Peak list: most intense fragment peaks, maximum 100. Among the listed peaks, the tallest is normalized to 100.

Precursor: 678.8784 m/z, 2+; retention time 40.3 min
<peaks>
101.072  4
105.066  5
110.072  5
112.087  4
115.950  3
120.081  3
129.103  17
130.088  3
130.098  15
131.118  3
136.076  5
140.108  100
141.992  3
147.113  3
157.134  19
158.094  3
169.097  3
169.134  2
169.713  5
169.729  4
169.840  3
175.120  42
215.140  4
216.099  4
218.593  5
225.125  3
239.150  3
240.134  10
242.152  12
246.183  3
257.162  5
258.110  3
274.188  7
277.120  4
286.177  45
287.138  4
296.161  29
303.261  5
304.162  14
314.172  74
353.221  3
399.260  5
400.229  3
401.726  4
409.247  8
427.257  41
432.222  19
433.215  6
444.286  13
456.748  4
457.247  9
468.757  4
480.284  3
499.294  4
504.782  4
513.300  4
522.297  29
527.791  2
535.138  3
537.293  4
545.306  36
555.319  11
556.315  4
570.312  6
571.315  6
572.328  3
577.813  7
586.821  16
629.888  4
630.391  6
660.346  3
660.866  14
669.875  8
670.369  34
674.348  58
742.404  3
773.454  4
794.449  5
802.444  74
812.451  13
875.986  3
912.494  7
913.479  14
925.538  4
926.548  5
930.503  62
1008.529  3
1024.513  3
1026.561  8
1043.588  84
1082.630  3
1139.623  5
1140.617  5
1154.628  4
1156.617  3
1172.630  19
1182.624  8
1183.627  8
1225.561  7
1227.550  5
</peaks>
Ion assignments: {"y1": 175.120, "y2": 304.162, "y3": 432.222, "y4": 545.306, "y5": 674.348, "y6": 802.444, "y6++": 401.726, "y7": 930.503, "y8": 1043.588, "y8++": 522.297, "y9": 1172.630, "y9++": 586.821, "b2": 314.172, "b3": 427.257, "b4": 555.319, "b6": 812.451, "b7": 925.538, "y1-NH3": 158.094, "y2-NH3": 287.138, "y7-H2O": 912.494, "y7-NH3": 913.479, "y7-H2O++": 456.748, "y7-NH3++": 457.247, "y8-NH3": 1026.561, "y9-H2O": 1154.628, "y9-H2O++": 577.813, "b2-H2O": 296.161, "b3-H2O": 409.247, "b6-H2O": 794.449, "a1": 157.134, "a2": 286.177, "a3": 399.260, "precursor-H2O++": 669.875, "precursor-NH3++": 670.369, "int. LQ": 242.152, "int. QK": 257.162, "int. QE": 258.110, "imm. Q": 101.072, "imm. R-NH3": 112.087, "b7 isotope": 926.548}
Call: K[Propionyl]ELQKELQER, probability 0.85; or [Propionyl]-KELQKELQER, probability 0.05
Elemental formula: C58H101N17O20 | Monoisotopic mass: 1355.7409 Da | Matched intensity: 68% | Cleavages seen: 9 of 9 | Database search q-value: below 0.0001 | From protein: eIF5-mimic protein 1 (BZW2, Q9Y6E2) | Position in protein: 256-265 | Taxon: Homo sapiens | Measured neutral mass: 1355.742 Da | Order not shown by the fragments: none

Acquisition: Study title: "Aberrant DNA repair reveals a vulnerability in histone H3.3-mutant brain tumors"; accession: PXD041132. Sample species: Homo sapiens. Sample details: strain: U2OS; material: cells (histone gel bands from total extract). Protease: trypsin. Mass spectrometer: Q Exactive HF. Fragmentation method: HCD.